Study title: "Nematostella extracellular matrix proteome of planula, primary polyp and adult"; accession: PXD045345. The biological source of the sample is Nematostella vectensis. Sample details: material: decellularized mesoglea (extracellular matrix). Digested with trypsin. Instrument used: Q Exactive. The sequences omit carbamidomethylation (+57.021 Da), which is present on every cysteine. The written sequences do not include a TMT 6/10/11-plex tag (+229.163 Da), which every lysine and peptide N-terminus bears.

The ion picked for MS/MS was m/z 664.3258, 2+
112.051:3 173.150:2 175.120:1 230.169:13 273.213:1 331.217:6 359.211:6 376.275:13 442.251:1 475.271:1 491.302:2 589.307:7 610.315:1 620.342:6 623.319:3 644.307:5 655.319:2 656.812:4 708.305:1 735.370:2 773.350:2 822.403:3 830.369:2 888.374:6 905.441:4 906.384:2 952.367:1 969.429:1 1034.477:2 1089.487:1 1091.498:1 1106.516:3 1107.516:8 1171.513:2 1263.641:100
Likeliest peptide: EM(ox)SDEDK (0.99)
Modified residues: oxidation on M2; Molecular formula: C48[13C]8H92N10[15N]2O22S; Calculated mass: 1326.6379 Da; Share of listed intensity explained: 34%; Bonds covered: 6 of 6; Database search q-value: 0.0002; Source protein: HMG box domain-containing protein (NEMVEDRAFT_v1g185184, A7S3C7); Protein positions: 184-190; Organism: Nematostella vectensis; Residues the ladder does not order: none
Annotated peaks:
112.051 3 unassigned
173.150 2 unassigned
175.120 1 unassigned
230.169 13 cleaved tag
273.213 1 unassigned
331.217 6 a(1)
359.211 6 b(1)
376.275 13 y(1)
442.251 1 b(2)-CH4SO
475.271 1 unassigned
491.302 2 y(2)
589.307 7 unassigned
610.315 1 unassigned
620.342 6 y(3)
623.319 3 unassigned
644.307 5 b(4)-CH4SO
655.319 2 p-H2O^2
656.812 4 unassigned
708.305 1 b(4)
735.370 2 y(4)
773.350 2 b(5)-CH4SO
822.403 3 y(5)
830.369 2 unassigned
888.374 6 b(6)-CH4SO
905.441 4 y(6)-CH4SO
906.384 2 unassigned
952.367 1 b(6)
969.429 1 y(6)
1034.477 2 unassigned
1089.487 1 unassigned
1091.498 1 unassigned
1106.516 3 unassigned
1107.516 8 unassigned
1171.513 2 unassigned
1263.641 100 unassigned